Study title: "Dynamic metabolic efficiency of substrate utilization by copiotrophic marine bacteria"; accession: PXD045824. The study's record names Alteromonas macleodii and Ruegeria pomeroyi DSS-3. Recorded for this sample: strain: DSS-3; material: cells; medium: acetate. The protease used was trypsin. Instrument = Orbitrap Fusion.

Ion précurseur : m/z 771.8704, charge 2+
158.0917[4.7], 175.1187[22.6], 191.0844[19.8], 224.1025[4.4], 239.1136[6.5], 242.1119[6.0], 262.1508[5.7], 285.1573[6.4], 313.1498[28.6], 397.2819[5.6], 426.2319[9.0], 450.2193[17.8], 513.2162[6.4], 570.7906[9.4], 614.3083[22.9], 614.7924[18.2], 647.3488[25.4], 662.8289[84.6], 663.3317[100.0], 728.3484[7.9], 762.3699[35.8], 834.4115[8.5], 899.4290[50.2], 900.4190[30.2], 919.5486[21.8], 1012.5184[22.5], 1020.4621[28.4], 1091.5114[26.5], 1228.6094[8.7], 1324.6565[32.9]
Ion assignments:
| m/z | ion |
|---|---|
| 175.12 | y(1) +R |
| 262.15 | y(2) +S |
| 647.35 | y(6) |
| 762.37 | y(7) +D |
| 899.43 | y(8) +H |
| 450.22 | y(8)++ |
| 1012.52 | y(9) +L |
| 570.79 | y(11)++ +GA |
| 614.31 | y(12)++ +S |
| 1324.66 | y(13) +P |
| 662.83 | y(13)++ |
| 728.35 | y(14)++ +M |
| 158.09 | y(1)-NH3 |
| 513.22 | b(6)-H2O |
| 191.08 | a(2) |
| 224.10 | internal PSG-H2O |
| 242.11 | internal PSG |
| 313.15 | internal PSGA |
| 426.23 | internal PSGAL |
| 663.33 | y(13)++ M+1 |
Best candidate: SMPSGALHDATNVSR 99%
Formula: C62H103N21O23S; Error: +0.4 ppm; Intensity explained: 76%; Bonds covered: 10 of 14; Protein: Amidase, hydantoinase/carbamoylase family (SPO3304, Q5LNA8); Protein positions: 337-351; Residues whose order the peaks leave open: G5-A6, A10-V13